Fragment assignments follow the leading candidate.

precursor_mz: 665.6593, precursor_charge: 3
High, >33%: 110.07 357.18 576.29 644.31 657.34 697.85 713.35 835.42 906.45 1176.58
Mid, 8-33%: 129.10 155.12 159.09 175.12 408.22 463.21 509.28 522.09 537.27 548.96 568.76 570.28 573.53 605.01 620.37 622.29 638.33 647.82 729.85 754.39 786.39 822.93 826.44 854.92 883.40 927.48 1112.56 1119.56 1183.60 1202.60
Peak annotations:
175.12 → y1
357.18 → y5^2+
463.21 → y3
509.28 → a5
537.27 → b5
576.29 → y4
647.82 → y11-NH3^2+
697.85 → y12-CH4SO^2+
713.35 → y5
729.85 → y12^2+
754.39 → y13-CH4SO^2+
786.39 → y13^2+
822.93 → y14-CH4SO^2+
826.44 → y6
854.92 → y14^2+
883.40 → b8
927.48 → y7
1112.56 → y9
1183.60 → y10
Top hit: GTQHIM[Oxidation]QAGQTLHLQC[Carbamidomethyl]R (0.99)
Mods: oxidation on M6 and carbamidomethylation on C16
Molecular formula: C81H135N29O26S2
Monoisotopic mass: 1993.9574 Da
Bond coverage: 11 of 16
Protein: Vascular endothelial growth factor receptor 1 (FLT1, P17948)
Protein's organism: Homo sapiens
Measured neutral mass: 1993.956 Da
Order not shown by the fragments: G1-Q3, M6-Q7, G9-Q10, Q15-C16

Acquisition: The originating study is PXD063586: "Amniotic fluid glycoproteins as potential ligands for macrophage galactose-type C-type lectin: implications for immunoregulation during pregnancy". In terms of species, the sample is from Homo sapiens. Proteins were subjected to digestion with trypsin. The data come from Orbitrap Exploris 480.